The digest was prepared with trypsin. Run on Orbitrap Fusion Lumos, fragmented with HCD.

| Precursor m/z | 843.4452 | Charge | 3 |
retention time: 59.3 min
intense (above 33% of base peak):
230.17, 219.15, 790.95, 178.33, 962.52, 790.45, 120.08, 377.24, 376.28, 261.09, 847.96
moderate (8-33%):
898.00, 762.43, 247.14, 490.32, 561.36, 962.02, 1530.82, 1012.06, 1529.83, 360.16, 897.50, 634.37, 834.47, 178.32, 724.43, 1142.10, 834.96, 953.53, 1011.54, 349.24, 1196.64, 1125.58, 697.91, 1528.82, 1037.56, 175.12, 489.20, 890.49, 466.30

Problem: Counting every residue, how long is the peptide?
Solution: It has 19 residues.

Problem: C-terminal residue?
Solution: Lysine (K).

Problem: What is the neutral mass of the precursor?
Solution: 2527.314 Da. Working: subtract the proton mass 1.00728 from the m/z, then multiply by 3.

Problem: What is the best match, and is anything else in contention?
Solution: {"FVMEVEVDGQK(+229.16)FQGAGSNK(+229.16)": "99%"}

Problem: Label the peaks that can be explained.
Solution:
y1: 376.28
y2: 490.32
y4: 634.37
y6: 762.43
y7: 890.49
y8: 1037.56
y9²⁺: 697.91
y11²⁺: 790.45
y12²⁺: 847.96
y13²⁺: 897.50
y14²⁺: 962.02
y15²⁺: 1011.54
b2: 247.14
a2: 219.15
internal VME: 360.16
internal MEVE: 489.20
imm F: 120.08
tag ion: 230.17
y11²⁺ iso1: 790.95
y13²⁺ iso1: 898.00
y14²⁺ iso1: 962.52